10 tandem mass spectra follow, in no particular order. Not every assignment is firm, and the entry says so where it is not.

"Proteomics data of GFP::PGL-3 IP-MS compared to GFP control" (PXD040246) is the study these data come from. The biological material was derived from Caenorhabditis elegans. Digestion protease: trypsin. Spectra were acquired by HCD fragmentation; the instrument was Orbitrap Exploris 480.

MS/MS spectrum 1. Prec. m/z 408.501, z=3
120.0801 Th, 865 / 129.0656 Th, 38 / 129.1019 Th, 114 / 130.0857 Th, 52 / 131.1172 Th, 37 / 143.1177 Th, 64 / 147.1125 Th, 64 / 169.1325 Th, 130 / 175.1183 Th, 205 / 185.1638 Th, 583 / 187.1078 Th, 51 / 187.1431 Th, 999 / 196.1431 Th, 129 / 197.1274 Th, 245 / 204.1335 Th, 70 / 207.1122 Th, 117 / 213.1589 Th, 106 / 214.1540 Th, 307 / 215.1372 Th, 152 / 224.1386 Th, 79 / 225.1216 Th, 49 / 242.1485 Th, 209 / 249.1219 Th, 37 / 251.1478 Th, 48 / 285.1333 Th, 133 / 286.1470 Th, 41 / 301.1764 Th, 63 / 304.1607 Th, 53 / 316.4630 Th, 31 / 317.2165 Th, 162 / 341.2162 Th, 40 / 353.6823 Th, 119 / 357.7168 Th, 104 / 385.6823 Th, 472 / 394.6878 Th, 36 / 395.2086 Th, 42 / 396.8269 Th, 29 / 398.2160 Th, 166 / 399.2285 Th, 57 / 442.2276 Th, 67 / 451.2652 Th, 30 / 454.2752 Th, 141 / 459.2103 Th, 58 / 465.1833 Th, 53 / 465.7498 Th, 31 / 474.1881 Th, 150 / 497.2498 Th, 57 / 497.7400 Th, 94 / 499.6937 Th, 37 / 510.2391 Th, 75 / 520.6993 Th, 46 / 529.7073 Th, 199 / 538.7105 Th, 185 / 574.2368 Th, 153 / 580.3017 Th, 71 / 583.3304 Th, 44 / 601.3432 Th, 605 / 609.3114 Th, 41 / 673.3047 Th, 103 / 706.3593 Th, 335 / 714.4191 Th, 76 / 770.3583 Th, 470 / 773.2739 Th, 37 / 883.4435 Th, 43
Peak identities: no ion series assigned
Match: no peptide assigned

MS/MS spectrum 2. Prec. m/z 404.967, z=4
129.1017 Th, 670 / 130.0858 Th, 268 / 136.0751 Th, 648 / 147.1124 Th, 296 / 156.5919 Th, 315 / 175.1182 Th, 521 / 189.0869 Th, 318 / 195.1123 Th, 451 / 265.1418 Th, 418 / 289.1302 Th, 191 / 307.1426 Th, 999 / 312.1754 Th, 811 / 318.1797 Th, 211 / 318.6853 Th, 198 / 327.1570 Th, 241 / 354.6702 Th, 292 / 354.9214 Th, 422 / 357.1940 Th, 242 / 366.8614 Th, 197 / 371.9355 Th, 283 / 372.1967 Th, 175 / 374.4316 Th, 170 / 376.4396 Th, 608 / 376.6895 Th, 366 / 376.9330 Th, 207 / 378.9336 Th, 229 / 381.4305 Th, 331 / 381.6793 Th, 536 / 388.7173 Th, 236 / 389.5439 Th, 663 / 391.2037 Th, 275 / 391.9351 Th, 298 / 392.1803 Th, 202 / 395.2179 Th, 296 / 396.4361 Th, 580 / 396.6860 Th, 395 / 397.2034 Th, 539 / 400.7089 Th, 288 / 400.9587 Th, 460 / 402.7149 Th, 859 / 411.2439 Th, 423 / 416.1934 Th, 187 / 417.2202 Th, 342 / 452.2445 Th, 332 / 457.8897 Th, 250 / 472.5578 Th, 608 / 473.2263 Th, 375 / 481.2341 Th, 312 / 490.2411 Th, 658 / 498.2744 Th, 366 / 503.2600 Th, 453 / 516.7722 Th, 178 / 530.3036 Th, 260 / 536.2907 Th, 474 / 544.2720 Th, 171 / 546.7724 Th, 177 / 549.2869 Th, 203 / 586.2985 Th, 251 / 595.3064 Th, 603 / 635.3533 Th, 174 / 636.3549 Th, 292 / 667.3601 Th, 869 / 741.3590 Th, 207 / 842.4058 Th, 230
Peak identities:
- y1, 147.1124
- y2, 307.1426
- y4, 503.2600
- y5, 586.2985
- y9²⁺, 544.2720
- b3, 417.2202
- b4, 530.3036
- b5, 667.3601
- b6²⁺, 402.7149
- b7²⁺, 452.2445
- b9³⁺, 372.1967
- y1-H2O, 129.1017
- y1-NH3, 130.0858
- y2-H2O, 289.1302
- b9-NH3²⁺, 549.2869
- p-NH3⁴⁺, 400.7089
- immonium Y, 136.0751
- p-NH3⁴⁺ M+1, 400.9587
Match: RPYIHHVQT(-h2o)PVC(cam)K - 90%
Share of listed intensity explained: 32%; Protein match: Vitellogenin-6 (vit-6, P18948)

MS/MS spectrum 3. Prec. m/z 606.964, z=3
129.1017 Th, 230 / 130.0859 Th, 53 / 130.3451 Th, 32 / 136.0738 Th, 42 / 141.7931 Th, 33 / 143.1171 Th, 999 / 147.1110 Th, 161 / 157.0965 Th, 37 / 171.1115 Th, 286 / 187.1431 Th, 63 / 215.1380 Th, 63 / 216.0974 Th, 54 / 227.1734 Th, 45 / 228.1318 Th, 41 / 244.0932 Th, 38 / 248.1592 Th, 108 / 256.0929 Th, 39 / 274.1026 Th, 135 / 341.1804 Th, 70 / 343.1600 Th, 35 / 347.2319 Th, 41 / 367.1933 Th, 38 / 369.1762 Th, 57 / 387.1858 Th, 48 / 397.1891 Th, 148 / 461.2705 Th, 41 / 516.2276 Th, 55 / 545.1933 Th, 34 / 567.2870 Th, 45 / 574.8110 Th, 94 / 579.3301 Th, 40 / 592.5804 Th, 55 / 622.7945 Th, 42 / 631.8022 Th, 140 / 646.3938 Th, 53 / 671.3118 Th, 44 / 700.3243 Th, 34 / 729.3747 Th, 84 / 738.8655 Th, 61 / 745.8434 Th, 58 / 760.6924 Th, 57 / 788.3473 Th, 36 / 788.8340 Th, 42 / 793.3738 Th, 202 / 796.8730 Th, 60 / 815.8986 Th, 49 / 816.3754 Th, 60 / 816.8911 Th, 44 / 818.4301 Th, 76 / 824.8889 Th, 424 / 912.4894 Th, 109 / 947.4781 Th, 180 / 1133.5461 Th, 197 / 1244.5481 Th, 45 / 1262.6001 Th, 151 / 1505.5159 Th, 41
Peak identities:
- y1, 147.1110
- y2, 248.1592
- y3, 347.2319
- y4, 461.2705
- y6, 646.3938
- y7, 818.4301
- y8, 947.4781
- y9, 1133.5461
- y9²⁺, 567.2870
- y10, 1262.6001
- y10²⁺, 631.8022
- y12²⁺, 738.8655
- y14²⁺, 824.8889
- b2, 171.1115
- b3, 228.1318
- b4, 343.1600
- y1-H2O, 129.1017
- y1-NH3, 130.0859
- y10-H2O²⁺, 622.7945
- y14-H2O²⁺, 815.8986
- y14-NH3²⁺, 816.3754
- b12-NH3²⁺, 671.3118
- a2, 143.1171
- internal VG, 157.0965
- internal TI-CO, 187.1431
- internal TI, 215.1380
- internal GDT-H2O, 256.0929
- internal GDT, 274.1026
- internal GDTI, 387.1858
- internal WED(cam)G, 545.1933
Match: AVGDTIEWED(cam)GKNVTK - 65% / AVGDTIEWEDGK(cam)NVTK - 5% / anything else - 30%
Localization is not certain.

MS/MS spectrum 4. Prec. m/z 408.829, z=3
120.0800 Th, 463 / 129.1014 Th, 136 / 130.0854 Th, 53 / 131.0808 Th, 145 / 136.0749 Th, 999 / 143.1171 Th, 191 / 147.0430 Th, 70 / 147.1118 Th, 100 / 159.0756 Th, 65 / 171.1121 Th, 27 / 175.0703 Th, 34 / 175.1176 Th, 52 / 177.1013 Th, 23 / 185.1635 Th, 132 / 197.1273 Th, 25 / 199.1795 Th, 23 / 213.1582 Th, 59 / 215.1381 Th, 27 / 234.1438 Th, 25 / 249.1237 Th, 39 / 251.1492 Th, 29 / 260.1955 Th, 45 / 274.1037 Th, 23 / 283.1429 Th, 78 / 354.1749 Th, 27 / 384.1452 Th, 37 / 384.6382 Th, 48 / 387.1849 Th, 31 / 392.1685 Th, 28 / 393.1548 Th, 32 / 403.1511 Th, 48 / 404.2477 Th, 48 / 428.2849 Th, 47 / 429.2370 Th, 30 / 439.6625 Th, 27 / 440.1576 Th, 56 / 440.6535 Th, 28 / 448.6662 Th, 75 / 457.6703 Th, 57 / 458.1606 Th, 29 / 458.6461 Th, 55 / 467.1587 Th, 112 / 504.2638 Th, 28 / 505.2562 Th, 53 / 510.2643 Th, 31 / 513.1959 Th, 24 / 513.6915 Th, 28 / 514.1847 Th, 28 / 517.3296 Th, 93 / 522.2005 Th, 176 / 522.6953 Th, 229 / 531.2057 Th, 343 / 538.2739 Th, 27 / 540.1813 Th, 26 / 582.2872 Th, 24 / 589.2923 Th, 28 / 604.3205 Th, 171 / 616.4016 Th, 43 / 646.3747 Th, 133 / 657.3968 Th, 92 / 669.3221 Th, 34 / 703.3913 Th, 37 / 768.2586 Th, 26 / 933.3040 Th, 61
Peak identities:
- y1, 147.1118
- y2²⁺, 131.0808
- y6²⁺, 393.1548
- y7²⁺, 457.6703
- y8²⁺, 531.2057
- y1-H2O, 129.1014
- y1-NH3, 130.0854
- y6-H2O²⁺, 384.1452
- y6-NH3²⁺, 384.6382
- y7-H2O²⁺, 448.6662
- y8-H2O²⁺, 522.2005
- y8-NH3²⁺, 522.6953
- a2, 283.1429
- p-NH3³⁺, 403.1511
- immonium F, 120.0800
- immonium Y, 136.0749
Match: YFEDEELNK, carrying a calcium ion in place of two protons (+37.947 Da) at an undetermined site - 90%
Protein match: Heat shock protein 90 (hsp-90, Q18688)

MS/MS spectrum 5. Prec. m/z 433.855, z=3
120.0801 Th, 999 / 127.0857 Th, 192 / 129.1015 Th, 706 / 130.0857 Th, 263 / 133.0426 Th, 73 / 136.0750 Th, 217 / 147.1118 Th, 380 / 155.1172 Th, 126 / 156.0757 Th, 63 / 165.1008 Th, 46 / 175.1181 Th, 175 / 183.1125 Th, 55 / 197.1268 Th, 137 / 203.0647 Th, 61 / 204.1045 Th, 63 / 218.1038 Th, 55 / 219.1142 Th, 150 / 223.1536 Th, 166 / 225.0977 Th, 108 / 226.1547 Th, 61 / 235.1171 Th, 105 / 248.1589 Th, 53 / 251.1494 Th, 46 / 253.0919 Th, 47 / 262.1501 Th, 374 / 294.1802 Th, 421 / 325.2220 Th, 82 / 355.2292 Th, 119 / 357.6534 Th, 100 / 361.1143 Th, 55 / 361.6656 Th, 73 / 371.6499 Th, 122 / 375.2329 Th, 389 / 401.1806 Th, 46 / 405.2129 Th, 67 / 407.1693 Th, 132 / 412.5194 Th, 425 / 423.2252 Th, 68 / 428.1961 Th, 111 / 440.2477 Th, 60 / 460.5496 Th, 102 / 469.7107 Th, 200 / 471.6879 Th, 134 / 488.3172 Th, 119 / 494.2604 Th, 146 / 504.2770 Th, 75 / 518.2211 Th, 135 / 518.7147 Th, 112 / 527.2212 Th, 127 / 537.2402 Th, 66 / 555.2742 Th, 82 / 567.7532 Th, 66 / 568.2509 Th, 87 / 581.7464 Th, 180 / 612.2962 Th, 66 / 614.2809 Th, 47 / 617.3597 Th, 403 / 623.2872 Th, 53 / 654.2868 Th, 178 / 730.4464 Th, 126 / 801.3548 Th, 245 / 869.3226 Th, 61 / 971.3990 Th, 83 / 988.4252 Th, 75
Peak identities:
- y1, 147.1118
- y2, 294.1802
- y3, 423.2252
- y4, 494.2604
- y5, 654.2868
- y6, 801.3548
- y6²⁺, 401.1806
- y7²⁺, 469.7107
- y8²⁺, 527.2212
- y1-H2O, 129.1015
- y1-NH3, 130.0857
- y3-H2O, 405.2129
- y8-H2O²⁺, 518.2211
- y8-NH3²⁺, 518.7147
- y9-H2O²⁺, 567.7532
- b2-CH4SO, 183.1125
- a2, 219.1142
- p-CH4SO³⁺, 412.5194
- internal C(cam)AE, 361.1143
- immonium F, 120.0801
- immonium C(cam), 133.0426
- y9-H2O²⁺ M+1, 568.2509
Match: M(ox)VN(deam)HFC(cam)AEFK - 99%
Share of listed intensity explained: 50%; Protein match: Heat shock protein hsp-1 (hsp-1, P09446)

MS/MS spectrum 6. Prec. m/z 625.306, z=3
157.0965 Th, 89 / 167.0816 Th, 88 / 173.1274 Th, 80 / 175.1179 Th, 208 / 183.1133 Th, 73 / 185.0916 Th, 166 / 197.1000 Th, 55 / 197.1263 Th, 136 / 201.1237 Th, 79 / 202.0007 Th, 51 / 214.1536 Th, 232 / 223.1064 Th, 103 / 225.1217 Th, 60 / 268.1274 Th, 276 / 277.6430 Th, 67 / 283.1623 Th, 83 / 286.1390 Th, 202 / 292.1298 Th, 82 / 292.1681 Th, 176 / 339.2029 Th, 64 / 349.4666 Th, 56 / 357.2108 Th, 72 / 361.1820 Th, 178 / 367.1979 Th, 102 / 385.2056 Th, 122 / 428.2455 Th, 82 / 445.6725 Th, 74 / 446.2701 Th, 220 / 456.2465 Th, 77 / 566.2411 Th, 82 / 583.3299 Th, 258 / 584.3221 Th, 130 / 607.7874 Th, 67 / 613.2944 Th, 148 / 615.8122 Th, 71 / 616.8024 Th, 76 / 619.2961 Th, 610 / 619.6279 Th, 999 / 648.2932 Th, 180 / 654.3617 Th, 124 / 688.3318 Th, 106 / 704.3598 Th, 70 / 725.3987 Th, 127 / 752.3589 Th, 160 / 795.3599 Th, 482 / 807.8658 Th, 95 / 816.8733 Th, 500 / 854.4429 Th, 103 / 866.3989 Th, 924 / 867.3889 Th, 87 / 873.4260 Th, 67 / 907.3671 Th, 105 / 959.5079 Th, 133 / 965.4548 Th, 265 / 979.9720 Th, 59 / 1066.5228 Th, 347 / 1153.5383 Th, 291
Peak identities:
- y1, 175.1179
- y4, 446.2701
- y5, 583.3299
- y5²⁺, 292.1681
- y6, 654.3617
- y7, 725.3987
- y8, 854.4429
- y13²⁺, 688.3318
- y14²⁺, 752.3589
- y15²⁺, 816.8733
- y16²⁺, 873.4260
- b8, 907.3671
- y5-H2O²⁺, 283.1623
- y15-H2O²⁺, 807.8658
- b2-NH3, 225.1217
- a2, 214.1536
- p-H2O³⁺, 619.2961
- p-NH3³⁺, 619.6279
- internal TV-CO, 173.1274
- internal TV-H2O, 183.1133
- internal TV, 201.1237
- internal LEAA, 385.2056
Match: QIEQGEAELEAAHTVAR plus a sodium ion in place of a proton (+21.982 Da), site not determined - 90%
Protein match: Vitellogenin-6 (vit-6, P18948)

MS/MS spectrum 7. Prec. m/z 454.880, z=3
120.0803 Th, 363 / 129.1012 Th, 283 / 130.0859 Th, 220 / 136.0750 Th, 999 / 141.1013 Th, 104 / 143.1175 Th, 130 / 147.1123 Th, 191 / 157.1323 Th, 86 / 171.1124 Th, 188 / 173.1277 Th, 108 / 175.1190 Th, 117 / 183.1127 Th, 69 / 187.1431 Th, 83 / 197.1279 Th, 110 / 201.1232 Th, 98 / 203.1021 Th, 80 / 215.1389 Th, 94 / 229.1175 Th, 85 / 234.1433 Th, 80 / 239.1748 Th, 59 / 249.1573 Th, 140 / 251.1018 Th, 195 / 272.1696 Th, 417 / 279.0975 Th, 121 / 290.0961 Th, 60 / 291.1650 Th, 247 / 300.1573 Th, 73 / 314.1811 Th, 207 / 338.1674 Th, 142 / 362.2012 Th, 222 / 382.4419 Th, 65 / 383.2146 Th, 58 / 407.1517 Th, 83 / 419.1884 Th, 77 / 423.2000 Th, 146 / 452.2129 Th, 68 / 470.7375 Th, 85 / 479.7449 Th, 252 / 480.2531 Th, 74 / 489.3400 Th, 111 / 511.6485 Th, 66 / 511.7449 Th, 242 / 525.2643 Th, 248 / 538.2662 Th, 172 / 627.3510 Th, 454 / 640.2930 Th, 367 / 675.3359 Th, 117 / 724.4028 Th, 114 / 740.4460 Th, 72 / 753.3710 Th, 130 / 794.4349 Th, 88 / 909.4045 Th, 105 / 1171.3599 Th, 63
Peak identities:
- y1, 147.1123
- y2, 234.1433
- y3, 291.1650
- y4, 362.2012
- y5, 525.2643
- y6, 640.2930
- y7, 753.3710
- b2, 203.1021
- y1-H2O, 129.1012
- y1-NH3, 130.0859
- internal GGYE, 407.1517
- immonium Y, 136.0750
Match: TTGGYEIDYAGSK at M+1 - 99%
Share of listed intensity explained: 36%; Protein match: DnaJ homolog subfamily C member 10 (dnj-27, Q9XWE1)

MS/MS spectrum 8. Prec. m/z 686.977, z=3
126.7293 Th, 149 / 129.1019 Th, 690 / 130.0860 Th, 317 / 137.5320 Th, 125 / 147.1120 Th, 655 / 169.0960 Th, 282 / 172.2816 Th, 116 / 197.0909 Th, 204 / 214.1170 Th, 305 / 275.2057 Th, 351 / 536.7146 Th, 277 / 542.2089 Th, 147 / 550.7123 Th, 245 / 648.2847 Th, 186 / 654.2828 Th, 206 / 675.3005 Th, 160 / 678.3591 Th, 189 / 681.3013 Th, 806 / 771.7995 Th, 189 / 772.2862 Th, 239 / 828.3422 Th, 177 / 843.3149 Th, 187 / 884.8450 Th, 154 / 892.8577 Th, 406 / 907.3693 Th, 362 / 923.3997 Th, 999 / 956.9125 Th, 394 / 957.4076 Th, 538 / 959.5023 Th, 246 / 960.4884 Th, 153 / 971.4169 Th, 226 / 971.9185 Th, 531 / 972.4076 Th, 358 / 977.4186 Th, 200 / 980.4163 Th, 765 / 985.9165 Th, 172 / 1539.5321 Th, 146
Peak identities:
- y1, 147.1120
- y2, 275.2057
- y8, 959.5023
- y15²⁺, 923.3997
- y16²⁺, 980.4163
- b2, 214.1170
- b16²⁺, 956.9125
- y1-H2O, 129.1019
- y1-NH3, 130.0860
- y16-H2O²⁺, 971.4169
- y16-NH3²⁺, 971.9185
- b2-NH3, 197.0909
- p-NH3³⁺, 681.3013
- b16²⁺ M+1, 957.4076
Match: VNGEEIEYQPESEIEKK + a calcium ion in place of two protons (+37.947 Da) (site open) - 40% / anything else - 60%

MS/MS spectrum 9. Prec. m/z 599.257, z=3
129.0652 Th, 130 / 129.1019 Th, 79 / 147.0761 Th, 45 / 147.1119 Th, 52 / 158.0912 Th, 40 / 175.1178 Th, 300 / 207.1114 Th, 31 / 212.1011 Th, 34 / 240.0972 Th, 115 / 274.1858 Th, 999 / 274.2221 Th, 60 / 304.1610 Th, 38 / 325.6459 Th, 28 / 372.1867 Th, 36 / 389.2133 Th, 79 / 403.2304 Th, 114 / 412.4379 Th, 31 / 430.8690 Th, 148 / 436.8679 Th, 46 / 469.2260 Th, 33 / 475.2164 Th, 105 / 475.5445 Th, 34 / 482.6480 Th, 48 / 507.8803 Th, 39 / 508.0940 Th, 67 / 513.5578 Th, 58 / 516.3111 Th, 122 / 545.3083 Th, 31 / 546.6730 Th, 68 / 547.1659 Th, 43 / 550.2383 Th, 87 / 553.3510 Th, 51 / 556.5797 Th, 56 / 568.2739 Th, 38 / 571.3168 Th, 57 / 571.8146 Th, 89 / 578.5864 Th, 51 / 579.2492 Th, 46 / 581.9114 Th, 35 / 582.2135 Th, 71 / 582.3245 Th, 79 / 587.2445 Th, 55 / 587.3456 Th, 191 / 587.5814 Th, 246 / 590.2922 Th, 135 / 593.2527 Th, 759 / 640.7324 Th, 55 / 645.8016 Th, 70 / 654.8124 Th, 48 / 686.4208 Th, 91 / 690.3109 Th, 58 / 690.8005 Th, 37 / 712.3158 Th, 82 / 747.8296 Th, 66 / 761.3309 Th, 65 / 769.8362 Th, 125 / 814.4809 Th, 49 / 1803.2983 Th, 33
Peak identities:
- y1, 175.1178
- y2, 304.1610
- y3, 403.2304
- y4, 516.3111
- y5, 587.3456
- y6, 686.4208
- y7, 814.4809
- y10²⁺, 590.2922
- y11²⁺, 654.8124
- y12²⁺, 712.3158
- y12³⁺, 475.2164
- y13²⁺, 769.8362
- y13³⁺, 513.5578
- y1-NH3, 158.0912
- y11-H2O²⁺, 645.8016
- y13-NH3²⁺, 761.3309
- b2-H2O, 240.0972
- p-H2O³⁺, 593.2527
Match: EQDDEPTEQVAIVER plus a calcium ion in place of two protons (+37.947 Da), site not determined - 90%
Protein match: Vitellogenin-6 (vit-6, P18948)

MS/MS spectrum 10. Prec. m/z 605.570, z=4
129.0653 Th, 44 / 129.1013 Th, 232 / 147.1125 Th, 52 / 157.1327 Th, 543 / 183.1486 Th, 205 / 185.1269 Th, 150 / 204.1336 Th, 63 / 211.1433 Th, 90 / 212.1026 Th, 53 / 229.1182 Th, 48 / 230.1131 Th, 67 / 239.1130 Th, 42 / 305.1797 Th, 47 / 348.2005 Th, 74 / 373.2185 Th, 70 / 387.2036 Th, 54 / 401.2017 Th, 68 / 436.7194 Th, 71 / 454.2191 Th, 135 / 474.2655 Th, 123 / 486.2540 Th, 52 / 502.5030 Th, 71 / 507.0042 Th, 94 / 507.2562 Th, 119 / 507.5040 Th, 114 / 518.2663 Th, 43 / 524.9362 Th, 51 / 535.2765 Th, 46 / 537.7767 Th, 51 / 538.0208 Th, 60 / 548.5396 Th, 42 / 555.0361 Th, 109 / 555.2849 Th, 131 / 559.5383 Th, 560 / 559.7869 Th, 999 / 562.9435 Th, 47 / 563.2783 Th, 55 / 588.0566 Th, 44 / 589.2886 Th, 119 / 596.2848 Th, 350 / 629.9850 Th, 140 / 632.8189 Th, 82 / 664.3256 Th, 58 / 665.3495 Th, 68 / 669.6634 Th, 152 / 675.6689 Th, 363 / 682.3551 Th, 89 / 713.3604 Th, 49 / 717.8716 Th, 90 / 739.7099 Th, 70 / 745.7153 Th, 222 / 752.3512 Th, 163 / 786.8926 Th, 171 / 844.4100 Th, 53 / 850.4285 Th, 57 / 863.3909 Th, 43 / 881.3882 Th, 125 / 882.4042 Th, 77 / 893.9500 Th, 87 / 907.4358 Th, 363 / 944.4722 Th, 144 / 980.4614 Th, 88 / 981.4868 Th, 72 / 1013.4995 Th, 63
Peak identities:
- y1, 147.1125
- y2, 204.1336
- y3, 305.1797
- y5, 535.2765
- y9, 907.4358
- y9²⁺, 454.2191
- y10²⁺, 518.2663
- y12²⁺, 632.8189
- y13²⁺, 682.3551
- y14²⁺, 717.8716
- y17²⁺, 850.4285
- y18²⁺, 893.9500
- y19²⁺, 944.4722
- y19³⁺, 629.9850
- y20³⁺, 675.6689
- y21³⁺, 713.3604
- y22³⁺, 745.7153
- y22⁴⁺, 559.5383
- b2, 185.1269
- y1-H2O, 129.1013
- a2, 157.1327
- internal PIH, 348.2005
- y22⁴⁺ M+1, 559.7869
Match: ALPIHTSAGHAVTQKPSSTT(fo)TTGK - 25% / ALPIHTSAGHAVTQKPSSTTT(fo)TGK - 25% / ALPIHTSAGHAVTQKPS(fo)STTTTGK - 15% / ALPIHTSAGHAVTQKPSS(fo)TTTTGK - 15% / anything else - 20%
Localization is not certain.